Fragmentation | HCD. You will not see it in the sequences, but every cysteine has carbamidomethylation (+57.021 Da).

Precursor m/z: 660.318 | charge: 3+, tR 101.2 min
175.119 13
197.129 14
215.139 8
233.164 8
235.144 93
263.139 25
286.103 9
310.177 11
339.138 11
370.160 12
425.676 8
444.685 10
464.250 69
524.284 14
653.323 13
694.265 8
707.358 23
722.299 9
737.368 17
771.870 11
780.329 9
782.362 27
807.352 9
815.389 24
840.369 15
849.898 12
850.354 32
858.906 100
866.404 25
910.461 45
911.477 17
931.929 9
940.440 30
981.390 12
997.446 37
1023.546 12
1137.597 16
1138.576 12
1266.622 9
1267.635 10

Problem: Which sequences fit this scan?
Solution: VYSSEFENIKEEYSVR - very high, 99%

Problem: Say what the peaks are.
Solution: 858.906 is y14++, 235.144 is a2, 910.461 is y7, 940.440 is y15++, 782.362 is y6, 263.139 is b2, 815.389 is y13++, 707.358 is y11++, 1137.597 is y9, 524.284 is y4, 653.323 is y5, 175.119 is y1, 1023.546 is y8, 849.898 is y14-H2O++, 771.870 is y12++, 1267.635 is y10 isotope, 1266.622 is y10, 931.929 is y15-NH3++
Probable second peptide in the scan: SYHGYNQMMECLPGYK/3 at m/z 659.95, with 310.177 is y2, 464.250 is y4, 737.368 is y6, 866.404 is y7, 981.390 is b8, 997.446 is y8